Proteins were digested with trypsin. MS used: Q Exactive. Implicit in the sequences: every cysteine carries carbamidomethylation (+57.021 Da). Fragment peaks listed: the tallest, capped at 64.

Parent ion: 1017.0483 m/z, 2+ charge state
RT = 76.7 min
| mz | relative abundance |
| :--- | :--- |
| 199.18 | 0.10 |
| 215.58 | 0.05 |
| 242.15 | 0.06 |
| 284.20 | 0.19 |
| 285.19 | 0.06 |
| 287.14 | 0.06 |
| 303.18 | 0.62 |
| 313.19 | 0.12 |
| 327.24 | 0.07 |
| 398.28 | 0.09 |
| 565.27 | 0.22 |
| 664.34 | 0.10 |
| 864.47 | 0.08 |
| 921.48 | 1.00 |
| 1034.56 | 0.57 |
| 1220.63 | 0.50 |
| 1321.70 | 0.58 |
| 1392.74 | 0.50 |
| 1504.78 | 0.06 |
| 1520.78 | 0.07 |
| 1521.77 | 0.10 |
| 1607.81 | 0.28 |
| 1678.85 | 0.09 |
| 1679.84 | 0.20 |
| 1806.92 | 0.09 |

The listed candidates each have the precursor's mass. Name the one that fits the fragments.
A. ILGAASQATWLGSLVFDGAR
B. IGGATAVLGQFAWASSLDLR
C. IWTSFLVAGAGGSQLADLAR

Candidate A: ILGAASQATWLGSLVFDGAR. Looking at matched b and y ions, we get 14 for A, 0 for B and 0 for C.

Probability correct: 99%
Fragment annotation: 199.18 -> a2, 242.15 -> LGA internal, 284.20 -> b3, 287.14 -> ASQ internal, 303.18 -> y3, 313.19 -> LGAA internal, 565.27 -> y5, 664.34 -> y6, 864.47 -> y8, 921.48 -> y9, 1034.56 -> y10, 1220.63 -> y11, 1321.70 -> y12, 1392.74 -> y13, 1520.78 -> y14, 1521.77 -> y14 iso1, 1607.81 -> y15, 1678.85 -> y16, 1806.92 -> y18